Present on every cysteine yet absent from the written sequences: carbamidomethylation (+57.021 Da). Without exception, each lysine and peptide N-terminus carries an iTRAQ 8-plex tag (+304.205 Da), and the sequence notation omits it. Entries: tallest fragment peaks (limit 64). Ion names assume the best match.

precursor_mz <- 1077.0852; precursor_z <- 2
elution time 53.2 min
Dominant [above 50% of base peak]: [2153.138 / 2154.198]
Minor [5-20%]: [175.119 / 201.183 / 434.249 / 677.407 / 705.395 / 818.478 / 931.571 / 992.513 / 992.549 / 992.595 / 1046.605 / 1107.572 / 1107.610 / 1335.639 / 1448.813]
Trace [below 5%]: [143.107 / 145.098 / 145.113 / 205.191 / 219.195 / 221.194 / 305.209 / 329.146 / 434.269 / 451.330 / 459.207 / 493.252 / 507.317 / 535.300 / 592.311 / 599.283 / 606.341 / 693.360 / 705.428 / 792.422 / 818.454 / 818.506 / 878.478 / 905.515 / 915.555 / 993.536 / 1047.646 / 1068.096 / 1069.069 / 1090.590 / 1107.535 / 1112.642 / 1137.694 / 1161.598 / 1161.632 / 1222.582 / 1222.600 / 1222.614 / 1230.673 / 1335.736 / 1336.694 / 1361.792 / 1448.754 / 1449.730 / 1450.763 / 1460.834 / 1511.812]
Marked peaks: 175.119: y1+, 305.209: whole tag, 434.249: b1+, 493.252: y4+, 507.317: a2+, 535.300: b2+, 606.341: y5+, 677.407: a4+, 693.360: y6+, 705.395: b4+, 792.422: y7+, 818.506: b5+, 905.515: y8+, 931.571: b6+, 992.549: y9+, 1046.605: b7+, 1068.096: prec-H2O++, 1107.572: y10+, 1161.632: b8+, 1222.600: y11+, 1230.673: b9-H2O+, 1448.754: y13+, 1460.834: b11+
Rank 1: ETGLLLDDSLVSLFGNR
Confidence: firm, 99%
Elemental formula: C88[13C]7H157N24[15N]O31
Intensity explained: 29%
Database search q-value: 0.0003
From protein: Peroxiredoxin-5 (A0ABI7YRC6)
Location: 106-122
Species: Felis catus

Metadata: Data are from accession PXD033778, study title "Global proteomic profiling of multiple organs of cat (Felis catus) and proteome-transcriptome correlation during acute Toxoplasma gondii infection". organism=Felis catus. Recorded for this sample: time: 7 days post-infection. The digest was prepared with trypsin. The mass spectrometer was TripleTOF 5600.